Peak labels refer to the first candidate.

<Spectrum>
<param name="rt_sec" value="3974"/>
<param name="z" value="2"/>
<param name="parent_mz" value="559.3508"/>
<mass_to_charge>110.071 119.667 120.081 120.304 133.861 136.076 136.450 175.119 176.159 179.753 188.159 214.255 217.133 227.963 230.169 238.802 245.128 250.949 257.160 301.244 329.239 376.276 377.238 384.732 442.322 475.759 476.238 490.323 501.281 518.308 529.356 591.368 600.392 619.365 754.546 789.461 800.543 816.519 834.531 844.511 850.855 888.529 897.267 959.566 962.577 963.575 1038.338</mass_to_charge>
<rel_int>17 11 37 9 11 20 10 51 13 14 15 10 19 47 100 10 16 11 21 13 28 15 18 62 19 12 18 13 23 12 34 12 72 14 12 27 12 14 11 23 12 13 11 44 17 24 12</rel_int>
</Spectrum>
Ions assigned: [(175.119, "y1"), (518.308, "y4"), (789.461, "y7"), (329.239, "b1"), (442.322, "b2"), (529.356, "b3"), (600.392, "b4"), (844.511, "b6"), (257.160, "y2-NH3"), (501.281, "y4-NH3"), (301.244, "a1"), (816.519, "a6"), (120.081, "Imm-F"), (230.169, "intact tag")]
Leading candidate: [TMT6plex]-VLSAPFVR
Estimated probability: 0.98
Mods: a TMT 6/10/11-plex tag on the N-terminus; Calculated mass: 1116.6858 Da; Explained intensity: 46%; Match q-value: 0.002; Stretches of unproven order: P5-F6

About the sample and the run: Origin (species): Drosophila melanogaster. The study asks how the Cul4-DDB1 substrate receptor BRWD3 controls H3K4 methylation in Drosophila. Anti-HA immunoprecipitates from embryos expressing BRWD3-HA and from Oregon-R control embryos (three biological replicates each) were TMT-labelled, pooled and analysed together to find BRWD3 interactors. Sample conditions: material: embryos; time: 18-24 h after egg laying; extract: anti-HA immunoprecipitation; mixed conditions: BRWD3-HA IP and Oregon-R control IP, 3 replicates each. Digestion: trypsin. Spectra were acquired by HCD fragmentation; the instrument was Orbitrap Fusion.